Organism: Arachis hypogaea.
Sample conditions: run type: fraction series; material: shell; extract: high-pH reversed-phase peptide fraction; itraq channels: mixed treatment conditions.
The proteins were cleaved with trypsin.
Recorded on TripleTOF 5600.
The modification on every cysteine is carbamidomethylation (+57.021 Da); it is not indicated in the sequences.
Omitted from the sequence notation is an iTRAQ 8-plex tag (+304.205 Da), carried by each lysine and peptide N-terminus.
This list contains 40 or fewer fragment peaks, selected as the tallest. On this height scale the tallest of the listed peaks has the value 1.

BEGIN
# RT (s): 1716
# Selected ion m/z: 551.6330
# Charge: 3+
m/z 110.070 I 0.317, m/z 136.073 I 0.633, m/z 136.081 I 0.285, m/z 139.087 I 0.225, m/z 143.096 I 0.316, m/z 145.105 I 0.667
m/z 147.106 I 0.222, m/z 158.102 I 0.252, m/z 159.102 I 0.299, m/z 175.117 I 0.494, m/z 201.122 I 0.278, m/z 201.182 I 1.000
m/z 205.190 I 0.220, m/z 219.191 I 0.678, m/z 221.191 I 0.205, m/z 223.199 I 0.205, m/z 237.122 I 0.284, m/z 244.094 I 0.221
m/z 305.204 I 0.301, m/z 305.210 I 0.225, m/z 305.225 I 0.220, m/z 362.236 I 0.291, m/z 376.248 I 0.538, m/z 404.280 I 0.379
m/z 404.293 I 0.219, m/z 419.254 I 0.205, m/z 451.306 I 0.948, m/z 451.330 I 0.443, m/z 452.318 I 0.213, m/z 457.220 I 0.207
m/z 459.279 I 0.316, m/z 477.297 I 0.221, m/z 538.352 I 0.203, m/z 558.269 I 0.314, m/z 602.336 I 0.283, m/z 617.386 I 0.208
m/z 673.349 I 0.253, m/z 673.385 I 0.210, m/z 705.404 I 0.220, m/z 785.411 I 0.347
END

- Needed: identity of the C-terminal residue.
  Arginine [R].

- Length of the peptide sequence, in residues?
  A total of 12 residues.

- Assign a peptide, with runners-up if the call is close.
  ATIDQFANEALR
P(correct): 99%

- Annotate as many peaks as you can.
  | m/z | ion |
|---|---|
| 175.117 | y1 |
| 305.210 | whole tag |
| 376.248 | b1 |
| 459.279 | b2-H2O |
| 477.297 | b2 |
| 602.336 | y5 |
| 673.349 | y6 |
| 705.404 | b4 |

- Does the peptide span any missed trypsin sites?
  None present.